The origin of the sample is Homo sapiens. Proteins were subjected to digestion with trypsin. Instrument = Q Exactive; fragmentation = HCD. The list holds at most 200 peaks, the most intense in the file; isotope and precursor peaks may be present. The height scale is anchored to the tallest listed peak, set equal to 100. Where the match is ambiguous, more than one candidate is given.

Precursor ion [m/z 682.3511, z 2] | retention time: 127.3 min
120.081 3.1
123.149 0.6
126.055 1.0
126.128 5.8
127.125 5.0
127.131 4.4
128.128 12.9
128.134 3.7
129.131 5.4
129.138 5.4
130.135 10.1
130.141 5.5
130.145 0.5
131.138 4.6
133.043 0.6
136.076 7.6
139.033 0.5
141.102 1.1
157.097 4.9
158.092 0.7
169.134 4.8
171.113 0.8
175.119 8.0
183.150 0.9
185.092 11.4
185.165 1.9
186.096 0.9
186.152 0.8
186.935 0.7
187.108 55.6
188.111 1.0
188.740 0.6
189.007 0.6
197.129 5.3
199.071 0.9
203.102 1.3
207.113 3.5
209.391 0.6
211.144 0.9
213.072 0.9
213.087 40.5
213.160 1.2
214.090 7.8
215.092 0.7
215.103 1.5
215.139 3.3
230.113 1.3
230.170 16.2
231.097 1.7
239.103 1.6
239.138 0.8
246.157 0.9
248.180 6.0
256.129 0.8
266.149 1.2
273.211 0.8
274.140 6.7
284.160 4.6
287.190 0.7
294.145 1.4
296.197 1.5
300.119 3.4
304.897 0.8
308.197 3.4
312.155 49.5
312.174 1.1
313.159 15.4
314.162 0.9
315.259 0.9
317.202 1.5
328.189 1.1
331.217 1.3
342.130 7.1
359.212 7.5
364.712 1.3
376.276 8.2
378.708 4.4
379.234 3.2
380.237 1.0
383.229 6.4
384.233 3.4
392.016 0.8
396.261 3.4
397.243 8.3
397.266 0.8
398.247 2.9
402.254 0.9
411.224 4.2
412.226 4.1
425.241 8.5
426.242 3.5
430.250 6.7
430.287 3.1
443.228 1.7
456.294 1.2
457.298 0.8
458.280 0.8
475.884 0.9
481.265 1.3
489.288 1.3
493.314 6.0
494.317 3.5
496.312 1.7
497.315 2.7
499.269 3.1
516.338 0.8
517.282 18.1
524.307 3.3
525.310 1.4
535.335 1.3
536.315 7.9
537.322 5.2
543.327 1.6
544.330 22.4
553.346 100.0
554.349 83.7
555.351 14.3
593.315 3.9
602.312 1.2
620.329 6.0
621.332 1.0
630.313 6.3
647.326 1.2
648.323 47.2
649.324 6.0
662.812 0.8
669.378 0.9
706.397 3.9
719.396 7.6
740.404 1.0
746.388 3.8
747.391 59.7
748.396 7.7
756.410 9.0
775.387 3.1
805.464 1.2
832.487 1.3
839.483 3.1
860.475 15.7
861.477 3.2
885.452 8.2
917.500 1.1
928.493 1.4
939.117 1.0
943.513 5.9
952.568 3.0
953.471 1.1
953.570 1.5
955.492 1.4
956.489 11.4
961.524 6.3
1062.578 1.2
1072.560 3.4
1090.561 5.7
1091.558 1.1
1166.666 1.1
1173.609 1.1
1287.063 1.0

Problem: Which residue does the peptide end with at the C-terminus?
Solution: Alanine, i.e. A.

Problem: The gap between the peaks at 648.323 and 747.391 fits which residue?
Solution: The separation is 99.068, consistent with valine (V) at residue mass 99.068.

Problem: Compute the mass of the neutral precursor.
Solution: Evaluating 2 × (m/z − 1.00728) gives 1362.688 Da.

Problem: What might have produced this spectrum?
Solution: (tmt)-EASMVITESPA
Match confidence: confident
Runners-up: none in contention

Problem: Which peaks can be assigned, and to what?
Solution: 747.391: b5, 187.108: y2, 648.323: b4, 517.282: b3, 230.170: tag ion, 860.475: b6, 128.128: reporter ion, 130.135: reporter ion, 748.396: b5 isotope, 719.396: a5, 359.212: b1, 274.140: y3, 430.250: b2, 630.313: b4-H2O, 961.524: b7, 649.324: b4 isotope, 620.329: a4, 943.513: b7-H2O, 126.128: reporter ion, 1090.561: b8, 130.141: reporter ion, 129.138: reporter ion, 129.131: reporter ion, 127.125: reporter ion, 131.138: reporter ion, 127.131: reporter ion, 128.134: reporter ion, 1072.560: b8-H2O, 861.477: b6 isotope, 499.269: b3-H2O, 489.288: a3, 331.217: a1, 1091.558: b8 isotope, 188.111: y2 isotope, 621.332: a4 isotope, 402.254: a2, 256.129: y3-H2O, 130.145: reporter ion

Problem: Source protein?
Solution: Stomatin (STOM, P27105), residues 236 to 246.

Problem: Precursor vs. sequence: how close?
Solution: Theoretical m/z = 682.3525, thus error = -2.0 ppm.